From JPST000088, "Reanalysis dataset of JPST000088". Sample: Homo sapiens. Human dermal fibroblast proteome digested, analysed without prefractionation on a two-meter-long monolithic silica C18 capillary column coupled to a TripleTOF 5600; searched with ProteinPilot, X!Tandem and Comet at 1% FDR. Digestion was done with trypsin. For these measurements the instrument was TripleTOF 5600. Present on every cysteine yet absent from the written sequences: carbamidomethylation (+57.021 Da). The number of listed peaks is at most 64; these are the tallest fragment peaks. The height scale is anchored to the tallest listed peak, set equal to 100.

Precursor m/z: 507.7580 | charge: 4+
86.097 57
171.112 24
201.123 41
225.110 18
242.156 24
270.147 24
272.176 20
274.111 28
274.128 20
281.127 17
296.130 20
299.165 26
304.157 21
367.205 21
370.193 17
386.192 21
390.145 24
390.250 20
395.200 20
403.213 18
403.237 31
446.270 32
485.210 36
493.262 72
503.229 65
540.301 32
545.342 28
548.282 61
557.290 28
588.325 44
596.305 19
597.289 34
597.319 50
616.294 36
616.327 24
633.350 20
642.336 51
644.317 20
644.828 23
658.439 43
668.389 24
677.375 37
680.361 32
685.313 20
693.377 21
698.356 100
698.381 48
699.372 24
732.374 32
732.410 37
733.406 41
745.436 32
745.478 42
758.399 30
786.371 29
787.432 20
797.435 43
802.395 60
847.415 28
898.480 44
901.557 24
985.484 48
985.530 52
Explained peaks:
y2 +ER: 304.16
y3 +V: 403.24
y4 +H: 540.30
y5 +G: 597.32
y5(2+): 299.17
y6 +T: 698.36
y7 +V: 797.44
y8 +T: 898.48
y9 +S: 985.53
y9(2+): 493.26
y10(2+) +Q: 557.29
y12(2+) +GL: 642.34
b2 +LC: 274.13
b4 +TQ: 503.23
b5 +L: 616.33
b7 +EG: 802.40
y6-H2O: 680.36
y10-H2O(2+): 548.28
y12-H2O(2+): 633.35
b4-H2O: 485.21
a5: 588.33
internal-CTQ: 390.15
imm L/I: 86.10
Shortlist:
1. LCTQLEGLQSTVTGHVER (0.99)
Modified residues: only the fixed ones | Calculated monoisotopic mass: 2027.0106 Da | Share of listed intensity explained: 47% | Bond coverage: 14 of 17 | Residues the ladder does not order: L1-C2, T3-Q4, E17-R18